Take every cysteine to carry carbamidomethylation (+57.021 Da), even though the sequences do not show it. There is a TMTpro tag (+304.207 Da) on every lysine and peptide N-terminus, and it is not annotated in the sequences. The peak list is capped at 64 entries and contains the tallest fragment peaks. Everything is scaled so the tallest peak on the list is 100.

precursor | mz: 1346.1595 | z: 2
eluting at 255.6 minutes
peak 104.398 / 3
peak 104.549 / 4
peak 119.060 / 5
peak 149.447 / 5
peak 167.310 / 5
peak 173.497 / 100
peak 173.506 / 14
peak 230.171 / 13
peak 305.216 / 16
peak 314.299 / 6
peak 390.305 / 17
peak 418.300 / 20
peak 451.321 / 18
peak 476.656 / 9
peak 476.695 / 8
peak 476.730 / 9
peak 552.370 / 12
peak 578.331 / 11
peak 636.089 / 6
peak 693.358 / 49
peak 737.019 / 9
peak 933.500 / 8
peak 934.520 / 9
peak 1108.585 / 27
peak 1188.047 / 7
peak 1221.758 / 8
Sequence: ICDPYSWLEDPDSEQTK
Confidence: highly likely, 90%
Modifications: only the fixed ones
Mass error: +0.5 ppm
Backbone bonds with an ion: 6 of 16
Protein: Prolyl endopeptidase (Prep, Q9QUR6)
Location: 24-40
Assigned peaks: 451.32 y1+ | 552.37 y2+ | 1108.59 y7+ | 418.30 b1+ | 578.33 b2+ | 693.36 b3+ | 390.31 a1+ | 305.22 intact tag

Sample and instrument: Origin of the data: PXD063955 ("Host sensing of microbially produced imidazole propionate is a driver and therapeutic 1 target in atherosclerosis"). The sample was sourced from Mus musculus. For digestion, trypsin was used. Run on Orbitrap Fusion, fragmented with HCD.